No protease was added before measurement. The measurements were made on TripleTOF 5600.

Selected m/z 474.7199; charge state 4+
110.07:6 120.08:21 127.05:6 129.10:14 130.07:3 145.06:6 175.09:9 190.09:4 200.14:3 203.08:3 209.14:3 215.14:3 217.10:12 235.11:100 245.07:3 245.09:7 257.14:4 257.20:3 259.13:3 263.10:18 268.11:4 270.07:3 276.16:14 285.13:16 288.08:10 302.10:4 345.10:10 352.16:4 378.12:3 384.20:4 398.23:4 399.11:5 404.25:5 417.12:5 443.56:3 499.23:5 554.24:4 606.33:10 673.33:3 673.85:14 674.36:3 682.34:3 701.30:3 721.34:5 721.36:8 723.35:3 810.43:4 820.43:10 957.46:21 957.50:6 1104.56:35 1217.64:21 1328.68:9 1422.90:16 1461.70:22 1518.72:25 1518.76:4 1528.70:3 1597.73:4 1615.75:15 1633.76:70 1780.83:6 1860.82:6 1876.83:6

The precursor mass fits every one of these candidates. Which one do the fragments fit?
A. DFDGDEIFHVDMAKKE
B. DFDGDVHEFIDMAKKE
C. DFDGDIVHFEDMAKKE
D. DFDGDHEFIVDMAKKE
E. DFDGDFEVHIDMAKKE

Option A.

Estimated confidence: almost certain
Identified fragments:
235.11 → a2+
1633.76 → y14+
1104.56 → y9+
1518.72 → y13+
1461.70 → y12+
1217.64 → y10+
120.08 → immonium F
263.10 → b2+
285.13 → FH internal
1615.75 → y14-H2O+
276.16 → y2+
673.85 → y11++
288.08 → DGD internal
820.43 → y7+
606.33 → y5+
1328.68 → y11-H2O+
721.36 → y6+
1780.83 → y15+
110.07 → immonium H
957.50 → y8+
404.25 → y3+
417.12 → DGDE internal
499.23 → FHVD internal
257.14 → FH-CO internal
352.16 → HVD internal
302.10 → GDE internal
384.20 → FHV internal
398.23 → IFH internal
259.13 → y2-NH3+
130.07 → y2-NH3++
200.14 → AK internal
378.12 → b3+
257.20 → KK internal